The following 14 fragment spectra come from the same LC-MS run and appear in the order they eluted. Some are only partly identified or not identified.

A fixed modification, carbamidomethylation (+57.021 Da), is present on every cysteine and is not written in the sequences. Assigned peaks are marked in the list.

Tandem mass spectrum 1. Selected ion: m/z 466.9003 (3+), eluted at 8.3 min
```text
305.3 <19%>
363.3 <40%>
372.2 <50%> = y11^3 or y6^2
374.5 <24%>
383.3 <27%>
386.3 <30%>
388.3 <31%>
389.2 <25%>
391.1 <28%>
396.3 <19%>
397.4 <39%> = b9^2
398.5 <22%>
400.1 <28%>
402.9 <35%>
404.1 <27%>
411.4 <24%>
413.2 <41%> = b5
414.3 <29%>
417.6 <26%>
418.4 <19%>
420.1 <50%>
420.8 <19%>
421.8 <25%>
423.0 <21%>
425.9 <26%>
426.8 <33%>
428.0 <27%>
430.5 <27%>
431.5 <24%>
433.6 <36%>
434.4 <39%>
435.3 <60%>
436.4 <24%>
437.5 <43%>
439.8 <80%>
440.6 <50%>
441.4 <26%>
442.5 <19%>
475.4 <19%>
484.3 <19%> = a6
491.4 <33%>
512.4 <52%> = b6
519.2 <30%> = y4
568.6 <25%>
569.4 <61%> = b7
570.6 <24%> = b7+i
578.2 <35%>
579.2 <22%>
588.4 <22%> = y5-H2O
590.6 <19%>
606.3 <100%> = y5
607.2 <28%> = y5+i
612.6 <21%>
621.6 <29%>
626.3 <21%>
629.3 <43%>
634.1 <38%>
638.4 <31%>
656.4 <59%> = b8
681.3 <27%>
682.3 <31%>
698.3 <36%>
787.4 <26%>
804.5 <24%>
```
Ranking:
1) RAGAGVGSHSS[Formyl]TQR [tentative]
2) RAGAGVGSHSST[Formyl]QR [doubtful]
3) RAGAGVGSHS[Formyl]STQR [doubtful]

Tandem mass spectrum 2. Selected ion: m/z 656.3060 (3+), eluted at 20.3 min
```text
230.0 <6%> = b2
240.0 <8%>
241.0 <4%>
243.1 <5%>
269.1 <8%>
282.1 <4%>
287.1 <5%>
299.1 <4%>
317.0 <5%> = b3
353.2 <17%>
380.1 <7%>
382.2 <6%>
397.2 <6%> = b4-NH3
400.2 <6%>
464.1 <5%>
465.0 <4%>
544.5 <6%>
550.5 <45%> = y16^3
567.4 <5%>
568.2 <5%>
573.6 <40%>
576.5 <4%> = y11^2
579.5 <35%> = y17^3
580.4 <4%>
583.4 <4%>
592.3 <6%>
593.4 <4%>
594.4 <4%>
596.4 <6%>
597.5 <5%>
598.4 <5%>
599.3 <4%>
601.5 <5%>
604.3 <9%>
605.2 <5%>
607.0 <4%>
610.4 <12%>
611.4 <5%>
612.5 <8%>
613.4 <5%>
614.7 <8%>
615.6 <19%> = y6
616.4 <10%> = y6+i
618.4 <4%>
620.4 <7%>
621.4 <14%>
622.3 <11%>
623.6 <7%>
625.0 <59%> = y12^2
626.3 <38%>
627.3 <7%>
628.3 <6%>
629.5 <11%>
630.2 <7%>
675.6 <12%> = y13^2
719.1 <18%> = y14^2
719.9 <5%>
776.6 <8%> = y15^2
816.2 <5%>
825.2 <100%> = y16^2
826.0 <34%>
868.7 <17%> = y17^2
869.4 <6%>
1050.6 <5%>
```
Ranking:
1) DNSPDSTPSHPSQATPAQK via the M+2 peak [confident]
PTMs: none
Monoisotopic mass: 1963.8872 Da
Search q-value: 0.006

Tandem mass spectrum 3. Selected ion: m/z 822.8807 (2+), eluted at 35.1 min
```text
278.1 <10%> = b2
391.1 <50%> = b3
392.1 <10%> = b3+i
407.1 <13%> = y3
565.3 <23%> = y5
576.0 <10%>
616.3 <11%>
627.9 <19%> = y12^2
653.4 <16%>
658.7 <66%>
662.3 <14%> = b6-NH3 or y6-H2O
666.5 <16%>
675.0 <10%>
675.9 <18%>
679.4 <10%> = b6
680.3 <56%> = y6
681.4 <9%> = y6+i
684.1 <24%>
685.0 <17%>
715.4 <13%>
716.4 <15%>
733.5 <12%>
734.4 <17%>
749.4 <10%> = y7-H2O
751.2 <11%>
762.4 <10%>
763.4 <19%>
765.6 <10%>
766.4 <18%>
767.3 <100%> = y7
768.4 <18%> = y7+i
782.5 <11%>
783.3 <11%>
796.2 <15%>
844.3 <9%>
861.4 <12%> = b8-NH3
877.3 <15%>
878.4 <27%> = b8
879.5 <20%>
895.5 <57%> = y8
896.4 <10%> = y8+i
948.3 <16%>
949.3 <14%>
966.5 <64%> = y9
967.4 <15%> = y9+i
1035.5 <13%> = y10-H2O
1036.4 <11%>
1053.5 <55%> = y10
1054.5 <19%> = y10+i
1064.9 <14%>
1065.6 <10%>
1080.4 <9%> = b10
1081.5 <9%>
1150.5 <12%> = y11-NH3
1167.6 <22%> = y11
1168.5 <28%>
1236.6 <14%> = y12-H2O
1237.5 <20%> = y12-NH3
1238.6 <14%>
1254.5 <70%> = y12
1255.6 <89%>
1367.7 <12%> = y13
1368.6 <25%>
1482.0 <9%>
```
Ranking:
1) NYISNSAQSN[Deamidated]GTLM[Oxidation]K [confident]
PTMs: deamidation on N10 and oxidation on M14
Monoisotopic mass: 1643.7461 Da
Precursor mass error: +0.5 ppm

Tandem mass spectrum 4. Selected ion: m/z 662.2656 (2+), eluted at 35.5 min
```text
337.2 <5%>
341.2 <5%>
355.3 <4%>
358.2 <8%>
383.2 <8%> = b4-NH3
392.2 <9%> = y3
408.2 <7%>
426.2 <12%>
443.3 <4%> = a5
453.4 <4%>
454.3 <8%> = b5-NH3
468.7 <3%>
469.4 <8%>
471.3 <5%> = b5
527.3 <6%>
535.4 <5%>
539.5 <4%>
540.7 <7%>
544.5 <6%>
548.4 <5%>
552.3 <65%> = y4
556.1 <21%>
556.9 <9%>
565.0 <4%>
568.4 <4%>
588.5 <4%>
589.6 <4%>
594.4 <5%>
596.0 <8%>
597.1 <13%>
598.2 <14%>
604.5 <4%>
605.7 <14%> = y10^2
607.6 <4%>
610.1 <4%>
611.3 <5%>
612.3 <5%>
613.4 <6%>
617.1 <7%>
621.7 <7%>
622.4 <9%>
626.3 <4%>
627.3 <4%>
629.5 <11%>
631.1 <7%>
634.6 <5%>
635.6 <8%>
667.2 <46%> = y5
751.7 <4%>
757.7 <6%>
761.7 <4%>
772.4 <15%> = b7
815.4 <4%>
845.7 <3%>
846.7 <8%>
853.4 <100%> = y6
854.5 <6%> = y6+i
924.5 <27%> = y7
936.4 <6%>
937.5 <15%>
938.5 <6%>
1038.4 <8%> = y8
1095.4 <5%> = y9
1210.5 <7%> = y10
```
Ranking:
1) LN[Deamidated]GNAWDCGCR [confident]
PTMs: deamidation on N2
Monoisotopic mass: 1322.5132 Da
Precursor mass error: +2.6 ppm
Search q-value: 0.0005

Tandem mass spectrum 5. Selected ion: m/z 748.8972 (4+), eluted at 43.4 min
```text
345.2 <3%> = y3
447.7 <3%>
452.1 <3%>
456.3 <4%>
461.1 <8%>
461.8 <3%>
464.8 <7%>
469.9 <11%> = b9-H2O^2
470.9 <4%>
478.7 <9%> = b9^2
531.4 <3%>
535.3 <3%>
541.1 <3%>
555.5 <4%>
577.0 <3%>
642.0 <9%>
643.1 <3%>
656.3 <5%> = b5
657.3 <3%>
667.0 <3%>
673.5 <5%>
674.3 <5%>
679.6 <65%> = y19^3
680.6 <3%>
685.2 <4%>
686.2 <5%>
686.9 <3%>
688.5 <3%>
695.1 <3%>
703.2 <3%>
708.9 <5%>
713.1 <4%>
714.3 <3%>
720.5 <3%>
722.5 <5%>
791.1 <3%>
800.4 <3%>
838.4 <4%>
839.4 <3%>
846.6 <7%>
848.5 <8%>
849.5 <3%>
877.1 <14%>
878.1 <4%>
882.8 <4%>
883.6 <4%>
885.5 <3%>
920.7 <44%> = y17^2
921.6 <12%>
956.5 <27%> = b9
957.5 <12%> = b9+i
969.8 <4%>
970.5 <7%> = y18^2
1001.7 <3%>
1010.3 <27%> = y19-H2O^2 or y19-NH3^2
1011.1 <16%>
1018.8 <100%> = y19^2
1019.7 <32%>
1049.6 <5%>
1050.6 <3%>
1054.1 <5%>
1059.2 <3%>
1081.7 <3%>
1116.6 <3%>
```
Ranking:
1) RKENQGSGVPVSGPN[Deamidated]LSTTRPIQQDLGR [doubtful]
2) RKENQGSGVPVSGPNLSTTRPIQQ[Deamidated]DLGR [doubtful]
3) RKENQGSGVPVSGPNLSTTRPIQ[Deamidated]QDLGR [doubtful]
4) RKEN[Deamidated]QGSGVPVSGPNLSTTRPIQQDLGR [doubtful]

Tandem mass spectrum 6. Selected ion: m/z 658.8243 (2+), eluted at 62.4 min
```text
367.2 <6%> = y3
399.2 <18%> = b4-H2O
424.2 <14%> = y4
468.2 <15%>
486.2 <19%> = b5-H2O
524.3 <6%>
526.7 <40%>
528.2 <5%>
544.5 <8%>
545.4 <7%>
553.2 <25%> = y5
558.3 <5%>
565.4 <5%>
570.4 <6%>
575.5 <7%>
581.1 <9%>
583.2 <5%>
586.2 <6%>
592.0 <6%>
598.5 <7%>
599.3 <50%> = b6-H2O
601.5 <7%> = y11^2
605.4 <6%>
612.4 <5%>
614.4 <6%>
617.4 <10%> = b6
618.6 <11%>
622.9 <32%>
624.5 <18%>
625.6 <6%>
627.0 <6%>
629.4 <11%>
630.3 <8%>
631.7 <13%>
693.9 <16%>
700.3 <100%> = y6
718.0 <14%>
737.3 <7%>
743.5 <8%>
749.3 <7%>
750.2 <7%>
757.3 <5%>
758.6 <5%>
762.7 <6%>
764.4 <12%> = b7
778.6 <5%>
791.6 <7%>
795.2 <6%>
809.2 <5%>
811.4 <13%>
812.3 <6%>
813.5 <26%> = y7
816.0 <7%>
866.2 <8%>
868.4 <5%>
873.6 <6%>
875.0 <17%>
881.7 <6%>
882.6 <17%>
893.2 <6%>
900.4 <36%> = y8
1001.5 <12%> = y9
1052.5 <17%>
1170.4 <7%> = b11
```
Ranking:
1) [Formyl]-SLSTSIFEGGYK [leaning]
2) S[Formyl]LSTSIFEGGYK [doubtful]

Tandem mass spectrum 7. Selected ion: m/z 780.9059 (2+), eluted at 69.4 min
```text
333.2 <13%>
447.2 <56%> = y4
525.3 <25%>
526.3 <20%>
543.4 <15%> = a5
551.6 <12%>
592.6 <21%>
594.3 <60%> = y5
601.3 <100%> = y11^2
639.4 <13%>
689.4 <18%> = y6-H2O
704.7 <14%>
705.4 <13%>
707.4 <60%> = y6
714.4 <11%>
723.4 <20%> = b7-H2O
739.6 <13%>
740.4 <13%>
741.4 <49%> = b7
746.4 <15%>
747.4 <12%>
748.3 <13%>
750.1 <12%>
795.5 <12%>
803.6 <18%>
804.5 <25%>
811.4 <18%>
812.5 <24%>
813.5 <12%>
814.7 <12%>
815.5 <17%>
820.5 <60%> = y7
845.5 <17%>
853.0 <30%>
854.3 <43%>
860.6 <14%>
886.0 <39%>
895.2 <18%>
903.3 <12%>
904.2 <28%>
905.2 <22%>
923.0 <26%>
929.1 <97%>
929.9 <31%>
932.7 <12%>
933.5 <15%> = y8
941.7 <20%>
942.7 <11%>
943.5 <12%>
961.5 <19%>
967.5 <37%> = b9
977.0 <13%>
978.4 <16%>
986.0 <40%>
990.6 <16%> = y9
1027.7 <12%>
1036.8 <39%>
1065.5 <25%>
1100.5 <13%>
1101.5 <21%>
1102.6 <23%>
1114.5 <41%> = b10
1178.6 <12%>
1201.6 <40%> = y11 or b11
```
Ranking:
1) [Formyl]-TTEPNGLLLFSQGR [leaning]
2) T[Formyl]TEPNGLLLFSQGR [doubtful]
3) TT[Formyl]EPNGLLLFSQGR [doubtful]

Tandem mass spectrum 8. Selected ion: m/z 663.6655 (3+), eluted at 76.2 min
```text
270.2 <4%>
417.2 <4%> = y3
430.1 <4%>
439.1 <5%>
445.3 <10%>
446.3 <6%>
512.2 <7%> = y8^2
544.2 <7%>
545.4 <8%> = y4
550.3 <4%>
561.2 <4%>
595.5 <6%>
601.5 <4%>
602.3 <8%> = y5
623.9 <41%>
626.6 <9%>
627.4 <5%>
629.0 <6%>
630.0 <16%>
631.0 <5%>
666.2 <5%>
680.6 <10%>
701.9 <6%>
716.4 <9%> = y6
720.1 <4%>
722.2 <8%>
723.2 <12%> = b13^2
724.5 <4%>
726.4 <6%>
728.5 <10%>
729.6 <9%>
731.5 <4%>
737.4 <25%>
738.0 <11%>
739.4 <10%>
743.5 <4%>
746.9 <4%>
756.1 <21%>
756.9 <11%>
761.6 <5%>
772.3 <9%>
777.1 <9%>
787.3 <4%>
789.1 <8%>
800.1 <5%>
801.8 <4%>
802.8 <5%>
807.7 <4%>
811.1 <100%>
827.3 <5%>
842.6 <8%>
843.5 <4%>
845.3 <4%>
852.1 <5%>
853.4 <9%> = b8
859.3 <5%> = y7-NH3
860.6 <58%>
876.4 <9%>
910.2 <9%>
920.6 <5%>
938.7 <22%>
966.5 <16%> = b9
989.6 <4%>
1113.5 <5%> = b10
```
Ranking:
1) [Formyl]-LPDLISDALFCNGQIER [doubtful]
2) LPDLIS[Formyl]DALFCNGQIER [doubtful]

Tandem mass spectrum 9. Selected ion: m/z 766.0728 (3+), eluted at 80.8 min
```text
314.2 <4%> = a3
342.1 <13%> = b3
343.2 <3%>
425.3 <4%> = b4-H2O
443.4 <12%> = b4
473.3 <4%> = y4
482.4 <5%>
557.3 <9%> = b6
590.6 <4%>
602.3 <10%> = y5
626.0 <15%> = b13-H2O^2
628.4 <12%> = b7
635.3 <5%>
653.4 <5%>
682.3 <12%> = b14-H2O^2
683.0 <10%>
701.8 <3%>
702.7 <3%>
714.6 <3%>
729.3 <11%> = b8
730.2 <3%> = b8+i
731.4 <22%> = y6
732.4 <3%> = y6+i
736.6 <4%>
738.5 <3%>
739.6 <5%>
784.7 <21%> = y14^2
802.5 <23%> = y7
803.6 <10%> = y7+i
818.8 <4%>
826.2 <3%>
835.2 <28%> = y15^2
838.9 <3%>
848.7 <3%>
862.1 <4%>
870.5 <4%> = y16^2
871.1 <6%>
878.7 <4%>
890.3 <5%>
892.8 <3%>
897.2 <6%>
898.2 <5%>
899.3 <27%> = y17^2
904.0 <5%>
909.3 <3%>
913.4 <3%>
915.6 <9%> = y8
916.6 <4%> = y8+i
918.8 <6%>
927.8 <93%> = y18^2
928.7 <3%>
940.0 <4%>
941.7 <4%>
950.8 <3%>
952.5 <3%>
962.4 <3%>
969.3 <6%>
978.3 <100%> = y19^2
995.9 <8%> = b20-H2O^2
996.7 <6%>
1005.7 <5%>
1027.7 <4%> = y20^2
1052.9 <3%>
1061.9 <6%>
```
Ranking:
1) [Formyl]-TLVTGGATPELEALIAEENALR [leaning]
2) T[Formyl]LVTGGATPELEALIAEENALR [doubtful]

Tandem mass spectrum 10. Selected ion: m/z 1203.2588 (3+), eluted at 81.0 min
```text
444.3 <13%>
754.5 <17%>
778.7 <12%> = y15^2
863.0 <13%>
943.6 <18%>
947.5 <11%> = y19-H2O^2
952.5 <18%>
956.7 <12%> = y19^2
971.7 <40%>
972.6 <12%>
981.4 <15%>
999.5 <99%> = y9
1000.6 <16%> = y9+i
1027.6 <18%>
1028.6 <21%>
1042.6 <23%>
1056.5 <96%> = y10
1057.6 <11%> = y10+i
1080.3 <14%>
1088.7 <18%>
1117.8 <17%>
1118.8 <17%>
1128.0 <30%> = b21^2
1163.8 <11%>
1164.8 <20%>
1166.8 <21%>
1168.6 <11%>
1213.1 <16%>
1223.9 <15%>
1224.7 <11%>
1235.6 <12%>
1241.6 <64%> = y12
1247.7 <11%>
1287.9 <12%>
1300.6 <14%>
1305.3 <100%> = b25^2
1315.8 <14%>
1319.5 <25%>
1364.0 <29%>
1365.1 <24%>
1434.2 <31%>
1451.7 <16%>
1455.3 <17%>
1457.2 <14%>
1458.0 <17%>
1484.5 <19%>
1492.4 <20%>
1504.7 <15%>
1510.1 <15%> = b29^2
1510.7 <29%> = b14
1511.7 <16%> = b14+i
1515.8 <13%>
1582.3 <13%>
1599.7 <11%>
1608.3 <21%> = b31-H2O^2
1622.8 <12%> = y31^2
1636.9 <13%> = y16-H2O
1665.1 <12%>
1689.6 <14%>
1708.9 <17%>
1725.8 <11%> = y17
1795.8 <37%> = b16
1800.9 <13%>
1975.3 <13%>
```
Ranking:
1) YSIGGLSPNSEYEIWVSAVNSIGQGPPSES[Formyl]VVTR [doubtful]
2) YSIGGLSPNSEYEIWVSAVNSIGQGPPSESVVT[Formyl]R [doubtful]
3) YSIGGLSPNSEYEIWVSAVNSIGQGPPS[Formyl]ESVVTR [doubtful]

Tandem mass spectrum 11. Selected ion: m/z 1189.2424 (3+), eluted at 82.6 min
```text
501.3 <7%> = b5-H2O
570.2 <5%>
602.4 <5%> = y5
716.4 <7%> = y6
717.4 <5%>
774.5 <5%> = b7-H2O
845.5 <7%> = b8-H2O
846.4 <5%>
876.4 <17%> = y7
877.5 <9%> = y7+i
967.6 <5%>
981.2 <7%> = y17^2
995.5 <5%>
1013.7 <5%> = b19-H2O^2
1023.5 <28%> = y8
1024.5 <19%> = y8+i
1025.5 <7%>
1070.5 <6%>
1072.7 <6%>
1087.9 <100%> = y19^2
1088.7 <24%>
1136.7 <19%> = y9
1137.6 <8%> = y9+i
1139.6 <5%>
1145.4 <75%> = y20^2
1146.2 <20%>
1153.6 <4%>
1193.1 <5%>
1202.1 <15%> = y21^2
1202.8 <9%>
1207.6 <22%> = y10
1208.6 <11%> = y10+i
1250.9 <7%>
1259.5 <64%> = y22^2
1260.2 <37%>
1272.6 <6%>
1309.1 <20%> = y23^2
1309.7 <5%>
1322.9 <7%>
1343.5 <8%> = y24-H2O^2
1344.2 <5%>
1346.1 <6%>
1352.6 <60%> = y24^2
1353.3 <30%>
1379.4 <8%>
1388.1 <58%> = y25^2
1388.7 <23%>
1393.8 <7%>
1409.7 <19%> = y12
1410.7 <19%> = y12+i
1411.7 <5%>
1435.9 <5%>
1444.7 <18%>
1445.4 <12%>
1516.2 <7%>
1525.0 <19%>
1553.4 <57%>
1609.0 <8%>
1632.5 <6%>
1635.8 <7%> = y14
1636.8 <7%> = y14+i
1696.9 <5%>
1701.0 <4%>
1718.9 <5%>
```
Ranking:
1) EGFQGCLASVDLN[Deamidated]GRLPDLISDALFCNGQIER [leaning]
2) EGFQGCLASVDLNGRLPDLISDALFCN[Deamidated]GQIER [doubtful]

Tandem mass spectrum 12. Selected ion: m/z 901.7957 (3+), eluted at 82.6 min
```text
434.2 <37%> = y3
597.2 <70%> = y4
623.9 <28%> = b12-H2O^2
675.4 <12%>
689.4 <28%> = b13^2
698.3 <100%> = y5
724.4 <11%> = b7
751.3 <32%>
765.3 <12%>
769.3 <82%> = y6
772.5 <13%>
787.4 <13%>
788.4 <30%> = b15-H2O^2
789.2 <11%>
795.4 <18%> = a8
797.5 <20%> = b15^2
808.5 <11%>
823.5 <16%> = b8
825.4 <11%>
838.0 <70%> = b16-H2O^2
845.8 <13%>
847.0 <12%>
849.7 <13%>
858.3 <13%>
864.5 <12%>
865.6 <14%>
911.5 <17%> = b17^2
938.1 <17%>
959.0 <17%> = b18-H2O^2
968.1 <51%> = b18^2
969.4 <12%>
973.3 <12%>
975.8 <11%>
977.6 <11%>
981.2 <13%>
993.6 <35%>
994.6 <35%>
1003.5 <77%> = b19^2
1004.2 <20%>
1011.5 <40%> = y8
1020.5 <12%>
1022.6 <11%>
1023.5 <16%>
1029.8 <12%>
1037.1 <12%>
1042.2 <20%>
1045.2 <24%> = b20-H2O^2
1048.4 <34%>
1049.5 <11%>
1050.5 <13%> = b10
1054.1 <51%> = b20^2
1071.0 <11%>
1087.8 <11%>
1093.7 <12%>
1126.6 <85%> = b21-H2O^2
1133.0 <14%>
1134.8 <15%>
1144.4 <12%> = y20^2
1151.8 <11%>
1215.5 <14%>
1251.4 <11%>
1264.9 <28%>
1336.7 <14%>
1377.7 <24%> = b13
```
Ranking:
1) [Formyl]-GTETHGLVQVTLLDTVELATYCVR [tentative]
2) GT[Formyl]ETHGLVQVTLLDTVELATYCVR [doubtful]
3) GTET[Formyl]HGLVQVTLLDTVELATYCVR [doubtful]

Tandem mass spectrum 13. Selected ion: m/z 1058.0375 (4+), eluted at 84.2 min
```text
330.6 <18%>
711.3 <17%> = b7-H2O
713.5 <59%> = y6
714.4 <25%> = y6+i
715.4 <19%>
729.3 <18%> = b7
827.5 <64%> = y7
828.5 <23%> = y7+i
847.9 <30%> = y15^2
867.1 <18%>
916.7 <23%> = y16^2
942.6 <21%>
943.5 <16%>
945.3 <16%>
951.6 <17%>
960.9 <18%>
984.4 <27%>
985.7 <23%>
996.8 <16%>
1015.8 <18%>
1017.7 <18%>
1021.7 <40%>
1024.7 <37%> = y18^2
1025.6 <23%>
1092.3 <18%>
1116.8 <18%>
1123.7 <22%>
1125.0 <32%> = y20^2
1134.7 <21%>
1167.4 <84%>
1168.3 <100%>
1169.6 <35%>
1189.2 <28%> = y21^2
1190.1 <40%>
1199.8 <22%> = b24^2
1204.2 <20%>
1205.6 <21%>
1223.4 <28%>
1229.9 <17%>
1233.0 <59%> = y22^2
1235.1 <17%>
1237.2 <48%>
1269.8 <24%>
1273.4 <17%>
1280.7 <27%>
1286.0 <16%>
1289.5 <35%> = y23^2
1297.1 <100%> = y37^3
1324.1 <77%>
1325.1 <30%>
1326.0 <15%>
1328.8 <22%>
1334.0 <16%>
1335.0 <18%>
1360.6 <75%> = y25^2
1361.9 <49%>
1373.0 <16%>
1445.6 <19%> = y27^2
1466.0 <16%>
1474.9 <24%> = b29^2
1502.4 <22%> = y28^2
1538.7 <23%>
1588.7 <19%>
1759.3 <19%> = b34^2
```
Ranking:
1) DLIADSNPMVVANAVAALSEISESHPN[Deamidated]SNLLDLNPQNINK [doubtful]
2) DLIADSNPMVVANAVAALSEISESHPNSN[Deamidated]LLDLNPQNINK [doubtful]
3) DLIADSNPMVVANAVAALSEISESHPNSNLLDLN[Deamidated]PQNINK [doubtful]
4) DLIADSNPMVVANAVAALSEISESHPNSNLLDLNPQN[Deamidated]INK [doubtful]

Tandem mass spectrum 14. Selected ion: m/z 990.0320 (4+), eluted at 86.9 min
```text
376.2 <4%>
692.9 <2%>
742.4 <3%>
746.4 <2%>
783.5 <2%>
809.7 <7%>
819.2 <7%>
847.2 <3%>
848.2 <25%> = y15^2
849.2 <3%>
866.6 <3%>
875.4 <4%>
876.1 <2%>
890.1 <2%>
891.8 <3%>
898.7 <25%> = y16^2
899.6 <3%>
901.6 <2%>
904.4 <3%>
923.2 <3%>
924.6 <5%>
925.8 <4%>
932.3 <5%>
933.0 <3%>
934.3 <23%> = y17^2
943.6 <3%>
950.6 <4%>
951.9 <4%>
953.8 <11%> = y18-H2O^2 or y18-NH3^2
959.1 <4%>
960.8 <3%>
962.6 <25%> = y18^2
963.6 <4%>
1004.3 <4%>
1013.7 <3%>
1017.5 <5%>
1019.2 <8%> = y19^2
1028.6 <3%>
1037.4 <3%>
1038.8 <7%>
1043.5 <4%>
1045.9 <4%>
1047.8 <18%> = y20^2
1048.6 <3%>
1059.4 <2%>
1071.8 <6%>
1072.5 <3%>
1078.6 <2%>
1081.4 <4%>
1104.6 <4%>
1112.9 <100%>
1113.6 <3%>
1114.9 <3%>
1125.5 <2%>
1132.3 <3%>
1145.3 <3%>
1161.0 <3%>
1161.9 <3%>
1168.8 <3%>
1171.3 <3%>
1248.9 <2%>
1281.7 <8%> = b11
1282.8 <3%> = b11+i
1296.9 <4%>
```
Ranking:
1) TATNMM[Oxidation]YLLLIGAQVLLGIGATPVQPLGVSYIDDHVR via the M+1 peak [doubtful]
2) TATNM[Oxidation]MYLLLIGAQVLLGIGATPVQPLGVSYIDDHVR via the M+1 peak [doubtful]
3) TATN[Deamidated]M[Oxidation]MYLLLIGAQVLLGIGATPVQPLGVSYIDDHVR [doubtful]
4) TATNM[Oxidation]MYLLLIGAQ[Deamidated]VLLGIGATPVQPLGVSYIDDHVR [doubtful]

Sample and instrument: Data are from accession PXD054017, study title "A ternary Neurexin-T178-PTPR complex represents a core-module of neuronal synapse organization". Organisms in this study: Mus musculus and Rattus norvegicus. Sample conditions: material: brain membrane fraction; treatment: affinity purification with anti-NRX1-3; method: Orbitrap Elite, CID top10. Proteins were cut into peptides with trypsin. Tandem mass spectra were obtained by CID. Expect fragment mass errors of up to 0.5 m/z.